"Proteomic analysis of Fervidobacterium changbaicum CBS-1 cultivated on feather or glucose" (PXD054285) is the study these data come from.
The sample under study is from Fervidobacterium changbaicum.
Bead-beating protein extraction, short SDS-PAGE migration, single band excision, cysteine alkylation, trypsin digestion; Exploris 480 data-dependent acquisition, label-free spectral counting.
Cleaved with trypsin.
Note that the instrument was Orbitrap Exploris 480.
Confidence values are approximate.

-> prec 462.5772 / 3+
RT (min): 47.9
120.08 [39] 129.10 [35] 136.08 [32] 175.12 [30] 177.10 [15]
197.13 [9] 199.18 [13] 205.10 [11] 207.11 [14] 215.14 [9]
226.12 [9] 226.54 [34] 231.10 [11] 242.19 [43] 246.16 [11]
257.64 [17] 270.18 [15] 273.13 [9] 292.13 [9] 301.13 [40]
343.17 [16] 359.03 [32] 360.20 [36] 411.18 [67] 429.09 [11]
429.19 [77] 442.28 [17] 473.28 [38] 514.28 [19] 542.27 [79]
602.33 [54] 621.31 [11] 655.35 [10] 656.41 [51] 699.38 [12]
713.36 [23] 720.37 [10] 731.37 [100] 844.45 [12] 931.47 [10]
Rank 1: HYQIIEEINAR (very strong)
Mass error: -0.1 ppm; Share of listed intensity explained: 61%; Protein: Alpha-1,4 glucan phosphorylase (CBS1_06535, A0ABX5QUZ0); Residues: 382-392; Organism: Fervidobacterium changbaicum; Precursor neutral mass: 1384.710 Da; Order not shown by the fragments: H1-Y2
What each peak is: 175.12 = y1; 246.16 = y2; 360.20 = y3; 473.28 = y4; 602.33 = y5; 731.37 = y6; 844.45 = y7; 301.13 = b2; 429.19 = b3; 542.27 = b4; 655.35 = b5; 343.17 = y3-NH3; 713.36 = y6-H2O; 411.18 = b3-H2O; 273.13 = a2; 514.28 = a4; 292.13 = int YQ; 136.08 = imm. Y